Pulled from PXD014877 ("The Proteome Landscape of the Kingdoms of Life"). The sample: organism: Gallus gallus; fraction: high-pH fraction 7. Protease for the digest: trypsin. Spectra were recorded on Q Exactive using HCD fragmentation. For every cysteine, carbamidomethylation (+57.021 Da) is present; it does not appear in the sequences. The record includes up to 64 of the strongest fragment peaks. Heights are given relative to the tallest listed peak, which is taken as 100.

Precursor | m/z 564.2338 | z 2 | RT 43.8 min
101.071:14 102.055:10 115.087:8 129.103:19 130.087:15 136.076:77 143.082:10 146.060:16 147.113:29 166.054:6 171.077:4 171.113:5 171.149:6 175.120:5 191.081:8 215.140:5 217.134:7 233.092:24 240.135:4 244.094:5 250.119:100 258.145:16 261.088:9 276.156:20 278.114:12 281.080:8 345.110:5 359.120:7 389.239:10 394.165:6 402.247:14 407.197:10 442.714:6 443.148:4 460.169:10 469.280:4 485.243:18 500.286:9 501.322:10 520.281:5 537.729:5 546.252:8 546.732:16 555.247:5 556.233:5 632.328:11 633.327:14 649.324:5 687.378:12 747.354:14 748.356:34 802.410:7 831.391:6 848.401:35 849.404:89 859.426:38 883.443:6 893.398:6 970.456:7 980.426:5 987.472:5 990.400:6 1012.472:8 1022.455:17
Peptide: M(ox)SDEEIMEK
Match confidence: 90%
Alternative assignments: none found
Modified residues: oxidation on M1
Molecular formula: C44H74N10O20S2
Theoretical neutral mass: 1126.4522 Da
Precursor mass error: +0.7 ppm
Intensity explained: 16%
Backbone bonds with an ion: 7 of 8
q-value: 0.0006
Source protein: non-specific serine/threonine protein kinase (PAK2, E1BS97)
Observed mass: 1126.453 Da
Explained peaks:
y1 147.11
y2 276.16
y3 407.20
y4 520.28
y5 649.32
y7 893.40
y8 980.43
y1-H2O 129.10
y1-NH3 130.09
y2-H2O 258.15
b2-CH4SO 171.08
imm(E) 102.06